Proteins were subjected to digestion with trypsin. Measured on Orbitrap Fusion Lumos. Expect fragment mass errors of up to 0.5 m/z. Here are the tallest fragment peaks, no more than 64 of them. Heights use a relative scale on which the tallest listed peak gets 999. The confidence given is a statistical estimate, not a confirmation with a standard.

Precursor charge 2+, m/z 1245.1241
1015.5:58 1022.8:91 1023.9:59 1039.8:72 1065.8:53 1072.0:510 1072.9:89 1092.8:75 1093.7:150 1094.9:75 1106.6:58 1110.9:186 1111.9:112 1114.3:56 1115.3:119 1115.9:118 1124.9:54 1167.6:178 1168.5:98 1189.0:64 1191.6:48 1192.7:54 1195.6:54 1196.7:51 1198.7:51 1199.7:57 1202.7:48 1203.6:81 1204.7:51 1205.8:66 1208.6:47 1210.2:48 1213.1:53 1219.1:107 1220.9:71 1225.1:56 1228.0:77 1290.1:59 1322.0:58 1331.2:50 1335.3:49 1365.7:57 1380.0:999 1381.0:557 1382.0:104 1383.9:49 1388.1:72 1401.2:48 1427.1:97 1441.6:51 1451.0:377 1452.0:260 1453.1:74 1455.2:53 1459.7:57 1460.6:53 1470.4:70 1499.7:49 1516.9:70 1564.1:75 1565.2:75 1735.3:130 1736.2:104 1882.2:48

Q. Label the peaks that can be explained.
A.
  1124.9 y9
  1380.0 y12
  1451.0 y13
  1564.1 y14
  1882.2 y17
  1072.0 y19²⁺
  1115.3 y20²⁺
  1039.8 b9
  1110.9 b10
  1022.8 b9-NH3
  1092.8 b10-H2O
  1093.7 b10-NH3
  1094.9 b10-NH3 iso1
  1111.9 b10 iso1
  1381.0 y12 iso1
  1452.0 y13 iso1
  1565.2 y14 iso1

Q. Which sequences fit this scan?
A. FLSPYFGNLAPSATEEFQFPVK
Assignment confidence: 99%

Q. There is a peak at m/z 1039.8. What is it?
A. Peak m/z 1039.8 -> b9: the first 9 residues (FLSPYFGNL), charge 1+.